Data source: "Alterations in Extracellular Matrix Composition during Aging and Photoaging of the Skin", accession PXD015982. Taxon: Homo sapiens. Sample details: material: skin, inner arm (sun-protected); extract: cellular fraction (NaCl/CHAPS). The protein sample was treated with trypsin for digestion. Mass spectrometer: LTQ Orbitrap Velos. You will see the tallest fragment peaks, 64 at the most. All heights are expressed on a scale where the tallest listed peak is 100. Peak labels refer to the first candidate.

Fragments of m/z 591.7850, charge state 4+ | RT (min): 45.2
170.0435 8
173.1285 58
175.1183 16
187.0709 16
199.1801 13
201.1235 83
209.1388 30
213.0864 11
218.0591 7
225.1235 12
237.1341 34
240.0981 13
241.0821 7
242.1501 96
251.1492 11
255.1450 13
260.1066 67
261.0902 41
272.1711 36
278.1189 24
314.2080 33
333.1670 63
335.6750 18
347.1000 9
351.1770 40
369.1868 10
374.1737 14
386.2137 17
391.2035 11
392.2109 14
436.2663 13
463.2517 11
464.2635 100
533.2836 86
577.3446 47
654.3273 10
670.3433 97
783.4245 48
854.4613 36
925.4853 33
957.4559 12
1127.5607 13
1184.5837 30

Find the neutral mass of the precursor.
In daltons, 2363.111, from (m/z − 1.00728) × 4.

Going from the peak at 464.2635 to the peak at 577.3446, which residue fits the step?
Gap: 113.0811 | Match: leucine or isoleucine (L/I) | Residue mass: 113.0841

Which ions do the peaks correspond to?
175.1183: y(1)+, 272.1711: y(2)+, 386.2137: y(3)+, 533.2836: y(4)+, 670.3433: y(5)+, 335.6750: y(5)++, 783.4245: y(6)+, 392.2109: y(6)++, 854.4613: y(7)+, 925.4853: y(8)+, 463.2517: y(8)++, 1127.5607: y(10)+, 1184.5837: y(11)+, 237.1341: b(2)+, 351.1770: b(3)+, 464.2635: b(4)+, 577.3446: b(5)+, 369.1868: b(6)++, 255.1450: y(2)-NH3+, 333.1670: b(3)-H2O+, 209.1388: a(2)+, 436.2663: a(4)+, 187.0709: int GE, 218.0591: int C(+57.02)G, 251.1492: int LH, 347.1000: int C(+57.02)GE

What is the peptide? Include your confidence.
HVNLLC(+57.02)GEEQGSDAALHFNPR
ID confidence: near certain
Other contenders: none found

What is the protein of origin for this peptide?
Galectin-7 (LGALS7, P47929), residues 34 to 54.